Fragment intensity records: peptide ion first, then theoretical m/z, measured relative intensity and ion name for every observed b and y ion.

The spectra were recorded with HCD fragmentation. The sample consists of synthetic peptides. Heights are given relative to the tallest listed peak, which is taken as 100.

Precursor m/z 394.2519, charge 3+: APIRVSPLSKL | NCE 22
```text
132.102  5 "y1"
169.097  9 "b2"
260.197  2 "y2"
269.179  2 "b5(2+)"
279.186  20 "y5(2+)"
312.695  27 "b6(2+)"
322.703  2 "y6(2+)"
347.229  11 "y3"
361.221  5 "b7(2+)"
450.287  7 "y8(2+)"
460.313  7 "y4"
506.829  73 "y9(2+)"
537.351  5 "b5"
555.356  100 "y10(2+)"
557.366  34 "y5"
624.383  16 "b6"
```

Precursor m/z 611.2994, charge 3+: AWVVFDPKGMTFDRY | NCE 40
```text
182.081  5 "y1"
258.124  100 "b2"
338.182  28 "y2"
357.192  11 "b3"
453.209  3 "y3"
509.245  22 "y8(2+)"
557.771  47 "y9(2+)"
600.278  6 "y4"
615.285  2 "y10(2+)"
688.819  2 "y11(2+)"
701.325  13 "y5"
738.353  4 "y12(2+)"
787.887  3 "y13(2+)"
832.366  8 "y6"
889.387  66 "y7"
1017.482  12 "y8"
1114.535  37 "y9"
1229.562  4 "y10"
1376.630  4 "y11"
```

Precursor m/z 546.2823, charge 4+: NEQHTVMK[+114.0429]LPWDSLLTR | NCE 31
```text
175.119  16 "y1"
195.129  4 "y3(2+)"
244.093  9 "b2"
251.671  2 "y4(2+)"
276.167  30 "y2"
295.187  3 "y5(2+)"
389.251  100 "y3"
494.267  71 "y8(2+)"
502.335  35 "y4"
509.210  5 "b4"
550.809  7 "y9(2+)"
589.367  76 "y5"
598.298  6 "b9(2+)"
610.258  7 "b5"
646.824  4 "b10(2+)"
671.878  5 "y10(2+)"
704.394  80 "y6"
709.326  12 "b6"
737.398  7 "y11(2+)"
840.367  9 "b7"
890.473  23 "y7"
987.526  65 "y8"
1100.610  7 "y9"
1195.589  4 "b9"
```

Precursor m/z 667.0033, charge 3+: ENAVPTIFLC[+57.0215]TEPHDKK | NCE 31
```text
147.113  2 "y1"
244.093  9 "b2"
275.208  8 "y2"
315.130  22 "b3"
390.235  2 "y3"
414.198  2 "b4"
564.279  2 "y9(2+)"
624.346  14 "y5"
637.814  5 "y10(2+)"
694.356  8 "y11(2+)"
744.879  6 "y12(2+)"
753.389  2 "y6"
793.406  100 "y13(2+)"
842.940  6 "y14(2+)"
854.437  6 "y7"
878.459  3 "y15(2+)"
1014.467  13 "y8"
1127.551  9 "y9"
1274.620  11 "y10"
1387.704  2 "y11"
```

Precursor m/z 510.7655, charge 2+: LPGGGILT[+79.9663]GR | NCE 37
```text
175.119  40 "y1"
211.144  100 "b2"
232.140  78 "y2"
268.166  9 "b3"
382.208  57 "b5"
413.154  5 "y3"
454.223  39 "y9(2+)"
495.293  18 "b6"
526.238  6 "y4"
753.365  12 "y7"
810.387  45 "y8"
907.440  6 "y9"
```

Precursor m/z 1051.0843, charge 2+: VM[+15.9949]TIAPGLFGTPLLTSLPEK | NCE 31
```text
147.113  2 "y1"
247.111  68 "b2"
276.155  1 "y2"
348.159  88 "b3"
373.208  56 "y3"
461.243  32 "b4"
532.280  33 "b5"
573.324  21 "y5"
674.372  18 "y6"
686.354  4 "b7"
785.448  27 "y15(2+)"
787.456  11 "y7"
799.438  11 "b8"
820.967  15 "y16(2+)"
946.507  3 "b9"
997.593  62 "y9"
1098.641  10 "y10"
1104.576  2 "b11"
1155.662  39 "y11"
1302.730  32 "y12"
1415.814  5 "y13"
1472.836  8 "y14"
1569.889  100 "y15"
1640.926  19 "y16"
```

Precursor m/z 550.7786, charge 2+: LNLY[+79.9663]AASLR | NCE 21
```text
175.119  8 "y1"
228.134  93 "b2"
288.203  6 "y2"
341.218  26 "b3"
375.235  27 "y3"
437.215  74 "y7(2+)"
446.272  18 "y4"
494.237  52 "y8(2+)"
517.309  40 "y5"
584.248  16 "b4"
655.285  7 "b5"
726.322  9 "b6"
760.339  76 "y6"
813.354  3 "b7"
873.423  100 "y7"
926.438  3 "b8"
987.466  12 "y8"
```

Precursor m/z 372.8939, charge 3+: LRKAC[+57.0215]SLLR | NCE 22
```text
175.119  31 "y1"
199.647  2 "b3(2+)"
201.147  4 "y3(2+)"
235.166  22 "b4(2+)"
244.663  3 "y4(2+)"
270.192  6 "b2"
288.203  63 "y2"
315.181  30 "b5(2+)"
324.679  22 "y5(2+)"
358.697  14 "b6(2+)"
360.197  4 "y6(2+)"
398.287  19 "b3"
401.287  48 "y3"
415.239  23 "b7(2+)"
424.245  17 "y7(2+)"
469.325  16 "b4"
471.781  12 "b8(2+)"
488.319  100 "y4"
502.295  14 "y8(2+)"
629.355  4 "b5"
648.350  18 "y5"
716.387  2 "b6"
719.387  4 "y6"
829.471  3 "b7"
```